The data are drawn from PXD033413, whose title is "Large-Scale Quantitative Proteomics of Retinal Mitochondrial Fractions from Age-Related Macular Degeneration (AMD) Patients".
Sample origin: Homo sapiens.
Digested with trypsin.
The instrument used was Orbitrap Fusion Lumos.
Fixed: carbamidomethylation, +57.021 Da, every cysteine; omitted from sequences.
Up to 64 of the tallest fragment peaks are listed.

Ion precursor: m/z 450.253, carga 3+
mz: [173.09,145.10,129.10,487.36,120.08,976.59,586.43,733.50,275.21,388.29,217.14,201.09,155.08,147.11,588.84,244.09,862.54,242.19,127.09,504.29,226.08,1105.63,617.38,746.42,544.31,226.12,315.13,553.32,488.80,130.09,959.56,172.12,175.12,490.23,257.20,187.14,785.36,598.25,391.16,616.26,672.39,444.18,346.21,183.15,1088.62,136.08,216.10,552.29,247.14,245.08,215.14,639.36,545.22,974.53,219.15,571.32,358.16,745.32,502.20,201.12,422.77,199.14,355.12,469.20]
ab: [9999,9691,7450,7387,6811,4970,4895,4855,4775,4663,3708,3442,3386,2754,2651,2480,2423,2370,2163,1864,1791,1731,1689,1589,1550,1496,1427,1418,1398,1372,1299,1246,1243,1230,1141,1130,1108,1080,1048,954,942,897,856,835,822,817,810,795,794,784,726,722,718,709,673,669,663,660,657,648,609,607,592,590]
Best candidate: ATAENEFVVLKK
Confidence in the match: high, 98%
PTMs: none
Theoretical neutral mass: 1347.7398 Da
Matched intensity: 81%
Backbone bonds with an ion: 11 of 11
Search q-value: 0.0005
Protein: Keratin, type II cuticular Hb5 (KRT85, P78386)
Location: 219-230
Ions assigned:
* 173.09 = b2
* 145.10 = a2
* 129.10 = y1-H2O
* 487.36 = y4
* 120.08 = immonium F
* 976.59 = y8
* 586.43 = y5
* 733.50 = y6
* 275.21 = y2
* 388.29 = y3
* 201.09 = AE internal
* 155.08 = b2-H2O
* 147.11 = y1
* 588.84 = y10²⁺
* 244.09 = EN internal
* 862.54 = y7
* 242.19 = LK internal
* 226.08 = EN-H2O internal
* 1105.63 = y9
* 544.31 = y9-H2O²⁺
* 226.12 = b3-H2O
* 315.13 = AEN internal
* 553.32 = y9²⁺
* 488.80 = y8²⁺
* 130.09 = y1-NH3
* 959.56 = y8-NH3
* 490.23 = NEFV internal
* 257.20 = y2-H2O
* 598.25 = b6-H2O
* 391.16 = NEF internal
* 616.26 = b6
* 444.18 = AENE internal
* 346.21 = FVV internal
* 216.10 = EN-CO internal
* 247.14 = FV internal
* 639.36 = y11²⁺
* 219.15 = FV-CO internal
* 745.32 = b7-H2O
* 422.77 = y7-H2O²⁺
* 199.14 = VV internal
Apparently also in the isolation window: MIEDLELSNKR, 3+, precursor 449.90. Ions: y1 175.12, y4 504.29, y5 617.38, y6 746.42, y8 974.53